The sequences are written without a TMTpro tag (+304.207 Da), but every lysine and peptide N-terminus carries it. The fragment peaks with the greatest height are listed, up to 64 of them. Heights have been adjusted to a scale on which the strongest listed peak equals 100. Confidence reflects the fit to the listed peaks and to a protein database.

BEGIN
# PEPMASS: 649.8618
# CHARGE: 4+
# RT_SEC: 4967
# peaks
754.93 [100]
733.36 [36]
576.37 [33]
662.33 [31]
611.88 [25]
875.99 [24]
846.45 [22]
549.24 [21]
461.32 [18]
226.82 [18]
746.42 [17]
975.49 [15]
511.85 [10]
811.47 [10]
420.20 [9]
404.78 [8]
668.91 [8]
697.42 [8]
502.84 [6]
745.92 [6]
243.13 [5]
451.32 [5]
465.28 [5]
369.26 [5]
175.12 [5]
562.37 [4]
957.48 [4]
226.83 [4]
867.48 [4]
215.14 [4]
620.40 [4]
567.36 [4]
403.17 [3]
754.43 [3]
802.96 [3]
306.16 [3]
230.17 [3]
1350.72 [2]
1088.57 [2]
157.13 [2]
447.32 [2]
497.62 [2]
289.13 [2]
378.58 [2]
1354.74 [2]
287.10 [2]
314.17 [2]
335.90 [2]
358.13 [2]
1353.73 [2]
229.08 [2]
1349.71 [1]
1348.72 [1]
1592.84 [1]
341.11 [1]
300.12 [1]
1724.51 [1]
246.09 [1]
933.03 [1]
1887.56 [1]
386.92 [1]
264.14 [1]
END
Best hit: KALTEANGDIELAIENMR (confident)
Elemental formula: C99[13C]14H192N26[15N]4O36S | Theoretical neutral mass: 2595.4187 Da | Precursor error: -0.2 ppm | Backbone bonds with an ion: 17 of 17 | Measured neutral mass: 2595.418 Da
Peak annotations: 175.12 y1, 215.14 int(LT), 243.13 int(IE), 246.09 int(NM), 287.10 int(NGD), 289.13 y2-NH3, 306.16 y2, 314.17 int(ELA), 358.13 int(ANGD), 369.26 b1²⁺, 403.17 y3-NH3, 404.78 b2²⁺, 420.20 y3, 461.32 b3²⁺, 502.84 b4-H2O²⁺, 511.85 b4²⁺, 549.24 y4, 567.36 b5-H2O²⁺, 576.37 b5²⁺, 611.88 b6²⁺, 662.33 y5, 668.91 b7²⁺, 697.42 b8²⁺, 733.36 y6, 745.92 b9-H2O²⁺, 746.42 b9-NH3²⁺, 754.93 b9²⁺, 802.96 b10-NH3²⁺, 811.47 b10²⁺, 846.45 y7, 867.48 b11-NH3²⁺, 875.99 b11²⁺, 957.48 y8-H2O, 975.49 y8, 1088.57 y9

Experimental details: The proteins were cleaved with trypsin. The mass spectrometer used for acquisition was Orbitrap Fusion Lumos.